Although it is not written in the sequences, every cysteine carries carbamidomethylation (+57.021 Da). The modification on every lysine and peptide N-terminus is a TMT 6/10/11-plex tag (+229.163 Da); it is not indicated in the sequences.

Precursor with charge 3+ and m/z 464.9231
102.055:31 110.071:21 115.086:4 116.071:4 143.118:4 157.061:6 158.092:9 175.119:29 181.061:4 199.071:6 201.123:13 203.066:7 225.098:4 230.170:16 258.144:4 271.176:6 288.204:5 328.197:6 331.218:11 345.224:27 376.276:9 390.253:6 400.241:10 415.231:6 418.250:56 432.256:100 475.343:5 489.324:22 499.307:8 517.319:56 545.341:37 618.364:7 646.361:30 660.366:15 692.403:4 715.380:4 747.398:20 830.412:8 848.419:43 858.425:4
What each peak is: {"immonium E": 102.06, "y1-17": 158.09, "y1": 175.12, "internal IS": 201.12, "internal SD": 203.07, "cleaved tag": 230.17, "internal ISG": 258.14, "y2-17": 271.18, "y2": 288.20, "y3-17": 328.20, "b1": 331.22, "y3": 345.22, "a2": 390.25, "b2-18": 400.24, "y4-17": 415.23, "b2": 418.25, "y4": 432.26, "a3": 489.32, "b3-18": 499.31, "b3": 517.32, "y5": 545.34, "a4": 618.36, "b4": 646.36, "y6": 660.37, "b5-18": 715.38, "y7": 747.40, "b6-18": 830.41, "b6": 848.42, "y8-18": 858.43}
Candidate: TSVESDISGLR (99%)
Elemental formula: C55[13C]4H102N15[15N]O22
Monoisotopic mass: 1391.7459 Da
Share of listed intensity explained: 90%
Cleavages seen: 10 of 10
Protein: Keratin 18 (KRT18, A0A8V1A2T7)
Location: 177-187
Measured neutral mass: 1391.747 Da
Order taken from the database: none

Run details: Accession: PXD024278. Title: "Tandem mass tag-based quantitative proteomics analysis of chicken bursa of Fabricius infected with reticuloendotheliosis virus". The sample under study is from Gallus gallus. The study examines how reticuloendotheliosis virus infection changes the proteome of the chicken bursa of Fabricius over time. Uninfected control chickens were compared with chickens 7, 14, 21 and 28 days after intraperitoneal infection, three chickens per group, using TMT labelling with all groups pooled in each multiplexed set. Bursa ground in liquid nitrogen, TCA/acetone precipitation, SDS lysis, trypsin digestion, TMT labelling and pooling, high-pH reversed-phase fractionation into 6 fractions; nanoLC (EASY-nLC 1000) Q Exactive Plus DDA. Recorded for this sample: strain: specific-pathogen-free chicken; material: bursa of Fabricius; fraction: 5. The protease used was trypsin. Mass spectrometer: Q Exactive Plus. Fragmentation method: HCD.